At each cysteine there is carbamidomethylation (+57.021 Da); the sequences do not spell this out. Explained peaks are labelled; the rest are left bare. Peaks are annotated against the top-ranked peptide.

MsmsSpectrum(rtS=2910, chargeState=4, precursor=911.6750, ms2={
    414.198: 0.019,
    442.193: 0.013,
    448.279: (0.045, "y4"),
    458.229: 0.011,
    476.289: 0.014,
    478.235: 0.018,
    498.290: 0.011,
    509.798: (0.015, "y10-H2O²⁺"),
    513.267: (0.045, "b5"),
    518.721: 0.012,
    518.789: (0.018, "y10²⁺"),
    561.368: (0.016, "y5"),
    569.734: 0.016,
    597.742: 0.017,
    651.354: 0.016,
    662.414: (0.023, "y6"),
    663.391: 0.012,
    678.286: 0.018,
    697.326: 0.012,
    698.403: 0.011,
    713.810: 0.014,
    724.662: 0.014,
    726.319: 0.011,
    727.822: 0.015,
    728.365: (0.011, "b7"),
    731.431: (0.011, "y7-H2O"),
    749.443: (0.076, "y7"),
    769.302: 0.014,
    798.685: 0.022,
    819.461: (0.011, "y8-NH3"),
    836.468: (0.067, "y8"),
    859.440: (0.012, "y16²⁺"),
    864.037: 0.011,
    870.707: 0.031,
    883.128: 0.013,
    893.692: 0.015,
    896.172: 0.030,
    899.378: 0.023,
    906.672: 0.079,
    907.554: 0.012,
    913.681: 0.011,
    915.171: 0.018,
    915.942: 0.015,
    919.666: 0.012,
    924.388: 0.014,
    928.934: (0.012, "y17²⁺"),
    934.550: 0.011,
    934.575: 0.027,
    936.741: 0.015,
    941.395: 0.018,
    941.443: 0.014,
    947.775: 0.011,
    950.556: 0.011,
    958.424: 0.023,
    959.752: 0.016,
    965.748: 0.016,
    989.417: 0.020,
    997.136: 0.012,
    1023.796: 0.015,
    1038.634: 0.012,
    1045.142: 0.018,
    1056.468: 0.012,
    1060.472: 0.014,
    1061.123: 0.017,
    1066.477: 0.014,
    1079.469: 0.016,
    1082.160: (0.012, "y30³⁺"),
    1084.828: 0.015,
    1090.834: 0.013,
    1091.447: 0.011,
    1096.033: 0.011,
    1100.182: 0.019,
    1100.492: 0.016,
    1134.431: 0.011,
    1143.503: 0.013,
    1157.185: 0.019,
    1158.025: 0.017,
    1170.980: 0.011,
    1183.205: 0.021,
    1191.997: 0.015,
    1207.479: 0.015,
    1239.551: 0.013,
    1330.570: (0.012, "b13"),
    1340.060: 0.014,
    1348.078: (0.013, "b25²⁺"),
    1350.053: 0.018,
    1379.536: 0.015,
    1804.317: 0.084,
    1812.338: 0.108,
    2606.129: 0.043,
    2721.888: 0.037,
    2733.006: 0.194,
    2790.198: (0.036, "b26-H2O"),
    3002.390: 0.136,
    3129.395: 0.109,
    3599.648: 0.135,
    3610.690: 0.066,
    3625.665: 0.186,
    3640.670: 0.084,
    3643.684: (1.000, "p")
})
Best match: VDNALQSGNSQESVTEQDSKDSTYSLSSTLTLSK with an aluminium ion in place of three protons (+23.958 Da); the site is not settled (40%); or anything else (60%)
Measured neutral mass: 3642.671 Da

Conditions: Digestion of the proteins employed trypsin. These spectra were measured on Q Exactive.